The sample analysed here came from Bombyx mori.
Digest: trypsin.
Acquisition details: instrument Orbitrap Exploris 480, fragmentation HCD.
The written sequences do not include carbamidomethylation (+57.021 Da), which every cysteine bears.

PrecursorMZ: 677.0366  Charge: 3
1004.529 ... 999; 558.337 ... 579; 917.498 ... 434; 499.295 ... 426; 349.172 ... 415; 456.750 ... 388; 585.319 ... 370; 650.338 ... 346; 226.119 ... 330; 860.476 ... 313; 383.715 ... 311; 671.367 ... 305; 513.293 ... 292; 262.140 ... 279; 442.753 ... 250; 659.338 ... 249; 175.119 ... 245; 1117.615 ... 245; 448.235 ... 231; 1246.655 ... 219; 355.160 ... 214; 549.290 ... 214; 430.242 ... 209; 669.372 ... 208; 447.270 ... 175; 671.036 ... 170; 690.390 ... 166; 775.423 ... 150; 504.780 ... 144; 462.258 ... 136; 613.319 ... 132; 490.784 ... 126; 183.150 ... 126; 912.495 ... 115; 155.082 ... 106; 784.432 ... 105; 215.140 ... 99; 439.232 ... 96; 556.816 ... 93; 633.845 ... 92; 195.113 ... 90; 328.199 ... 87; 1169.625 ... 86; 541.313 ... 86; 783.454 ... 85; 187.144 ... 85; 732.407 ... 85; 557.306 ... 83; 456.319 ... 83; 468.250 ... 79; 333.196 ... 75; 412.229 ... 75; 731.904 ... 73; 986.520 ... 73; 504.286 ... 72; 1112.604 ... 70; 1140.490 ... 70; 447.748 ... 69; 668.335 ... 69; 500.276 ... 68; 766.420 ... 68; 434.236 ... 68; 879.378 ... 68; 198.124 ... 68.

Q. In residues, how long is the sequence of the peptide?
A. 19 residues long.

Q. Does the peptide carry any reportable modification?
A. No modifications to list.

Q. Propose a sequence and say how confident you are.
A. RTATKPQEISGPITSLSDK 99%

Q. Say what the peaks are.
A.
- 1004.529: y10
- 558.337: b5
- 917.498: y9
- 349.172: y3
- 456.750: b8^2
- 585.319: b11^2
- 650.338: y6
- 226.119: internal PQ
- 860.476: y8
- 383.715: b7-NH3^2
- 671.367: prec-NH3^3
- 513.293: b9^2
- 262.140: y2
- 1117.615: y11
- 448.235: b8-NH3^2
- 1246.655: y12
- 355.160: internal PQE
- 549.290: y5
- 430.242: b4
- 671.036: prec-H2O^3
- 690.390: b13^2
- 775.423: b15-H2O^2
- 504.780: b9-NH3^2
- 462.258: y4
- 912.495: b8
- 155.082: internal GP
- 784.432: b15^2
- 215.140: internal IT
- 633.845: b12^2
- 328.199: b6^2
- 1169.625: b11
- 541.313: b5-NH3
- 783.454: b7
- 187.144: internal IT-CO
- 732.407: b14-H2O^2 isotope
- 468.250: internal PQEI
- 412.229: b4-H2O
- 731.904: b14-H2O^2
- 986.520: y10-H2O
- 504.286: b9-H2O^2
- 1112.604: b10
- 447.748: b8-H2O^2
- 766.420: b7-NH3
- 198.124: internal PQ-CO